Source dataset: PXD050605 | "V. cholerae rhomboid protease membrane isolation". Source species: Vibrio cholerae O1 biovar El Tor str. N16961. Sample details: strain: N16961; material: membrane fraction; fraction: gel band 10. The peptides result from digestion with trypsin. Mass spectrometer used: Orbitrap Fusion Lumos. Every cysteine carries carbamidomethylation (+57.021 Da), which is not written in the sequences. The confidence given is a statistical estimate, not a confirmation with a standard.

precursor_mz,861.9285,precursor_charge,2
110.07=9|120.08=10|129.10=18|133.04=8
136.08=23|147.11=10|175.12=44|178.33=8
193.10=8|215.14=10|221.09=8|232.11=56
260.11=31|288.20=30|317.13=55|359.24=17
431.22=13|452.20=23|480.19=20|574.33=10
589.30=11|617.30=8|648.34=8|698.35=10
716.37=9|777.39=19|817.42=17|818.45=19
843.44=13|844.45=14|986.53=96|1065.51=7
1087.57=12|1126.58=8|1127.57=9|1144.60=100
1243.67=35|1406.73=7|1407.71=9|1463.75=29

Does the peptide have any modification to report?
Modifications to report: none.

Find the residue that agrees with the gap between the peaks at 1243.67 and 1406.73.
A gap of 163.06 fits tyrosine (Y), residue mass 163.06.

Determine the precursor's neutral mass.
From (m/z − 1.00728) × 2 we get 1721.842 Da.

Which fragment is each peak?
133.04 (a1), 136.08 (imm Y), 175.12 (y1), 193.10 (internal GY-CO), 215.14 (internal TI), 221.09 (internal GY), 232.11 (a2), 260.11 (b2), 317.13 (b3), 452.20 (a4), 480.19 (b4), 574.33 (y5), 986.53 (y9), 1087.57 (y10), 1126.58 (y11-H2O), 1127.57 (y11-NH3), 1144.60 (y11), 1243.67 (y12), 1406.73 (y13), 1463.75 (y14)

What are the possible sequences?
* CVGYVGTPSVEATINR (99%)

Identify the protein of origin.
Delta 1-pyrroline-5-carboxylate dehydrogenase domain protein (VC_A1072, Q9KKN0), residues 157 to 172.

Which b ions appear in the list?
b2, b3 and b4.